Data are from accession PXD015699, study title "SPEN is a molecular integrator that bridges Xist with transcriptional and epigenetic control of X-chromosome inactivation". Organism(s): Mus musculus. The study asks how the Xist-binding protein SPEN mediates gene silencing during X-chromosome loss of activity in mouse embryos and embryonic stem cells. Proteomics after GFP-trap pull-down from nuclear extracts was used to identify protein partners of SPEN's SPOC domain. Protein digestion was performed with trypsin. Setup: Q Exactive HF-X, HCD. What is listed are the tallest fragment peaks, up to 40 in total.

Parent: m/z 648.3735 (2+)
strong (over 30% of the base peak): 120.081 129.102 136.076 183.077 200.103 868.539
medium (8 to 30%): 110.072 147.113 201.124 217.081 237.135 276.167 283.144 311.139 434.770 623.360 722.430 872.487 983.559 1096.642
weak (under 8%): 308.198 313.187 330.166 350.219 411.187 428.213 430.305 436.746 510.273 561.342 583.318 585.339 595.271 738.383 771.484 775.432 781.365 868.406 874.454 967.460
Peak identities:
m/z 147.11: y1+
m/z 430.31: y4+
m/z 561.34: y5+
m/z 771.48: y7+
m/z 868.54: y8+
m/z 434.77: y8++
m/z 983.56: y9+
m/z 1096.64: y10+
m/z 200.10: b2+
m/z 313.19: b3+
m/z 428.21: b4+
m/z 129.10: y1-H2O+
m/z 183.08: b2-NH3+
m/z 411.19: b4-NH3+
m/z 308.20: int PPL
m/z 510.27: int PPLMA
m/z 623.36: int PPLMAL
Call: AQLDPPLMALVK, probability 99%
Mods: none
Formula: C59H102N14O16S
Theoretical neutral mass: 1294.7319 Da
Precursor error: +0.4 ppm
Intensity explained: 57%
Bonds covered: 7 of 11
Taxon: Mus musculus
Residues the ladder does not order: A1-Q2, P6-L7, A9-V11